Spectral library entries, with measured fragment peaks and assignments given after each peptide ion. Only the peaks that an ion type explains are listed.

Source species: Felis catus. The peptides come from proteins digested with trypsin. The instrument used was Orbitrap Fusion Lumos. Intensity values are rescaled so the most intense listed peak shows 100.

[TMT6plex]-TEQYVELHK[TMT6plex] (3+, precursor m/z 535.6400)
{101.070, 3} [Q immonium]
{102.055, 6} [E immonium]
{110.071, 23} [H immonium]
{136.075, 39} [Y immonium]
{223.154, 2} [internal LH-CO]
{229.118, 3} [internal VE]
{230.169, 32} [intact tag]
{251.149, 3} [internal LH]
{257.170, 67} [y2++]
{313.712, 16} [y3++]
{331.217, 3} [b1]
{369.228, 8} [y4-H2O++]
{376.275, 77} [y1]
{378.233, 4} [y4++]
{427.767, 4} [y5++]
{432.264, 2} [a2]
{460.259, 16} [b2]
{495.322, 3} [y2-H2O]
{513.333, 89} [y2]
{529.635, 8} [precursor-H2O+++]
{560.323, 5} [a3]
{588.317, 82} [b3]
{626.417, 26} [y3]
{723.385, 16} [a4]
{734.356, 3} [b4-NH3]
{737.450, 11} [y4-H2O]
{751.379, 100} [b4]
{755.458, 38} [y4]
{822.452, 5} [a5]
{850.447, 41} [b5]
{854.525, 6} [y5]
{951.494, 10} [a6]
{979.488, 81} [b6]
{1017.588, 2} [y6]
{1064.581, 3} [a7]
{1092.572, 21} [b7]
Match confidence: 99%

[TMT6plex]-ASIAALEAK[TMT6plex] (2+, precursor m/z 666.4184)
{230.170, 100} [intact tag]
{273.212, 23} [a1]
{301.207, 56} [b1]
{360.243, 13} [a2]
{370.228, 5} [b2-H2O]
{376.275, 60} [y1]
{388.239, 70} [b2]
{430.285, 4} [y2-NH3]
{447.312, 80} [y2]
{473.328, 29} [a3]
{483.311, 6} [b3-H2O]
{501.322, 51} [b3]
{544.366, 12} [a4]
{558.342, 4} [y3-H2O]
{572.360, 74} [b4]
{576.355, 49} [y3]
{643.396, 86} [b5]
{657.412, 32} [precursor-H2O++]
{689.438, 45} [y4]
{728.484, 6} [a6]
{756.480, 55} [b6]
{760.474, 58} [y5]
{831.512, 80} [y6]
{857.531, 4} [a7]
{885.522, 75} [b7]
{944.596, 29} [y7]
{956.559, 26} [b8]
{1031.627, 61} [y8]
Match confidence: 99%

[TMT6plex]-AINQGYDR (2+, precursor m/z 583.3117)
{112.087, 7} [R-NH3 immonium]
{136.075, 23} [Y immonium]
{158.092, 11} [y1-NH3]
{175.118, 100} [y1]
{230.170, 65} [intact tag]
{273.119, 18} [y2-NH3]
{273.212, 18} [a1]
{301.207, 37} [b1]
{386.296, 8} [a2]
{414.291, 27} [b2]
{510.230, 10} [y4]
{528.333, 29} [b3]
{574.306, 17} [precursor-H2O++]
{574.797, 26} [precursor-NH3++]
{628.396, 8} [a4]
{656.391, 24} [b4]
{696.386, 8} [b5-NH3]
{713.412, 43} [b5]
{735.302, 7} [y6-NH3]
{752.329, 24} [y6]
{848.480, 15} [a6]
{865.413, 28} [y7]
{876.474, 17} [b6]
{991.497, 68} [b7]
Match confidence: 99%

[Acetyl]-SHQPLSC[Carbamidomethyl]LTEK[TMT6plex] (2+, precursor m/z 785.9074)
{110.071, 25} [H immonium]
{230.169, 21} [intact tag]
{239.113, 5} [a2]
{249.097, 37} [b2-H2O]
{266.124, 21} [internal HQ]
{267.108, 43} [b2]
{367.172, 6} [a3]
{376.275, 25} [y1]
{377.155, 6} [b3-H2O]
{395.166, 45} [b3]
{492.218, 4} [b4]
{505.319, 10} [y2]
{588.827, 5} [y8++]
{605.302, 3} [b5]
{606.364, 21} [y3]
{643.852, 13} [y9-H2O++]
{719.450, 8} [y4]
{777.393, 7} [precursor-NH3++]
{879.477, 16} [y5]
{966.510, 23} [y6]
{1079.592, 10} [y7]
{1158.629, 7} [y8-H2O]
{1176.645, 100} [y8]
{1287.670, 7} [y9-NH3]
{1304.699, 7} [y9]
Match confidence: 99%